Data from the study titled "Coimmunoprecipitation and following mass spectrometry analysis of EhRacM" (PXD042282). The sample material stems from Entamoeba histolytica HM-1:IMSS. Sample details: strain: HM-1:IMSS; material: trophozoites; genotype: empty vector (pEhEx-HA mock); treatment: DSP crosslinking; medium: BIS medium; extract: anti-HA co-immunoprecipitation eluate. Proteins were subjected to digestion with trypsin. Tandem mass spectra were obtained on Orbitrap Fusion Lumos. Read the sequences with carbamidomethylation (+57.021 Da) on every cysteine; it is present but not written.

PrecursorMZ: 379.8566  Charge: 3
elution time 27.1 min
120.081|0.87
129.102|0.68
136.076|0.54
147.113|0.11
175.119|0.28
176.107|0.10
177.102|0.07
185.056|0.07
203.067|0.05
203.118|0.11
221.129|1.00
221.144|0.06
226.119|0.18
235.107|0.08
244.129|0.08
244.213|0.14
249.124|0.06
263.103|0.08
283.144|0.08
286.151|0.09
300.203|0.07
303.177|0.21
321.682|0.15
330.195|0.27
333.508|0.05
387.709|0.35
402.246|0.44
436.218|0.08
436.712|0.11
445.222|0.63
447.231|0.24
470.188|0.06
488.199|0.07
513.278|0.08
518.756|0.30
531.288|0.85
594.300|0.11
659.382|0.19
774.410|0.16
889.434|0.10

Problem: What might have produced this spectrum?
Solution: TFDDKEVQR
Probability correct: 99%
Other candidates: n/a

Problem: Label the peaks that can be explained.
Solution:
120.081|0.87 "immonium F"
129.102|0.68 "none"
136.076|0.54 "none"
147.113|0.11 "none"
175.119|0.28 "y1"
176.107|0.10 "none"
177.102|0.07 "none"
185.056|0.07 "none"
203.067|0.05 "none"
203.118|0.11 "none"
221.129|1.00 "a2"
221.144|0.06 "none"
226.119|0.18 "none"
235.107|0.08 "internal FD-CO"
244.129|0.08 "internal DK"
244.213|0.14 "none"
249.124|0.06 "b2"
263.103|0.08 "internal FD"
283.144|0.08 "none"
286.151|0.09 "y2-NH3"
300.203|0.07 "none"
303.177|0.21 "y2"
321.682|0.15 "y5-NH3(2+)"
330.195|0.27 "y5(2+)"
333.508|0.05 "none"
387.709|0.35 "y6(2+)"
402.246|0.44 "y3"
436.218|0.08 "y7-H2O(2+)"
436.712|0.11 "y7-NH3(2+)"
445.222|0.63 "y7(2+)"
447.231|0.24 "none"
470.188|0.06 "none"
488.199|0.07 "internal DDKE"
513.278|0.08 "y4-H2O"
518.756|0.30 "y8(2+)"
531.288|0.85 "y4"
594.300|0.11 "none"
659.382|0.19 "y5"
774.410|0.16 "y6"
889.434|0.10 "y7"

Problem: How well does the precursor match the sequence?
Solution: Error +1.6 ppm vs. calculated m/z 379.8560.

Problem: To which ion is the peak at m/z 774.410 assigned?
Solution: mz=774.410; ion=y6; description=the last 6 residues (DKEVQR), charge 1+